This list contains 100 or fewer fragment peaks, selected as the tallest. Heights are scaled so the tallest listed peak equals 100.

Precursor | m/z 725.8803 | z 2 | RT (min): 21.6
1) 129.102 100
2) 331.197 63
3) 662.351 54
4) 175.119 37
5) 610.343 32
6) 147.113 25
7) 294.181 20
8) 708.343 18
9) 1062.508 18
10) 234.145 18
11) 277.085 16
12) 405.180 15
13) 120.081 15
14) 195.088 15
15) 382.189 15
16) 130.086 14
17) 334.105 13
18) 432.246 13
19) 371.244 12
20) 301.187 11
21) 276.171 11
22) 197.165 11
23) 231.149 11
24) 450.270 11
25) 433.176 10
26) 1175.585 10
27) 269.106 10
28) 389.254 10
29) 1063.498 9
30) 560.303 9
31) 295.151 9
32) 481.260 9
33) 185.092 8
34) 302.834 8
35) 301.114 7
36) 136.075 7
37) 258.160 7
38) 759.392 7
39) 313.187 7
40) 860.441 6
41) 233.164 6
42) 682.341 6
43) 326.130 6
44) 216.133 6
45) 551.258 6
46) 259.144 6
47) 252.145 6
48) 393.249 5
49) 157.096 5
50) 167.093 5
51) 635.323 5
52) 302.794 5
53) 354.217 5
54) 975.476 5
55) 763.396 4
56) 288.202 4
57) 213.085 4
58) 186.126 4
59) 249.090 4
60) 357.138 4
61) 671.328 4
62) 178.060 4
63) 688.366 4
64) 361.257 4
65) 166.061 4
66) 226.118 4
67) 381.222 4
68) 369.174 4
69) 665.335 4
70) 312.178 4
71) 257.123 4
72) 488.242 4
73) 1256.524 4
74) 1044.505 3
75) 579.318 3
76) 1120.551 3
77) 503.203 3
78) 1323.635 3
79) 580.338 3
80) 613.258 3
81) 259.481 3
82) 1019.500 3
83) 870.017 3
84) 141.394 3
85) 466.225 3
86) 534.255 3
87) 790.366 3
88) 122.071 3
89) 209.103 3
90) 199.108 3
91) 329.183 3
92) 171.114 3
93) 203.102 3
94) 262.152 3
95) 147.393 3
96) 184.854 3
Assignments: immonium F 120.081 | y1-H2O 129.102 | y1-NH3 130.086 | y1 147.113 | y2-H2O 216.133 | y2 234.145 | AQG internal 257.123 | b2-H2O 258.160 | b2-NH3 259.144 | b2 276.171 | y3-H2O 313.187 | y3 331.197 | a3 361.257 | b3-H2O 371.244 | b3 389.254 | y4 432.246 | b9-NH3++ 466.225 | y10++ 488.242 | y6 560.303 | y7-NH3 671.328 | y7 688.366 | y8 759.392 | b7 763.396 | y9 860.441 | y10 975.476 | b10 1019.500 | y11-H2O 1044.505 | y11 1062.508 | b11 1120.551 | y12 1175.585
Proposed peptide: KFISDTAQGATPSK
Conf.: almost certain, 99%
Mods: none | Theoretical neutral mass: 1449.7464 Da | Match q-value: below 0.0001 | Species: Proteus mirabilis | Measured neutral mass: 1449.746 Da | Stretches of unproven order: K1-F2, G9-A10

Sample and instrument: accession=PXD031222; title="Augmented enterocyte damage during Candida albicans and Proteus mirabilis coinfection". Species listed for the study: Candida albicans and Proteus mirabilis HI4320. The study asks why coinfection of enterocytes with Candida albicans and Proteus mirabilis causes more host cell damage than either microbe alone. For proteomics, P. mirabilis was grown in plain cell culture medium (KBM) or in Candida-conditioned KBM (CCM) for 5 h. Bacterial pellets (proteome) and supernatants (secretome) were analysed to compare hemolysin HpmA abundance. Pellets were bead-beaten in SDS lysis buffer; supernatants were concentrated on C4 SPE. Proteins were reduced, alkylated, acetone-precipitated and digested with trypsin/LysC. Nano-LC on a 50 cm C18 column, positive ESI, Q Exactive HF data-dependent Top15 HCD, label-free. Recorded for this sample: strain: HI4320; medium: KBM cell culture medium; treatment: none (unconditioned medium); time: 5 h. Protein digestion was performed with trypsin. Source instrument: Q Exactive HF.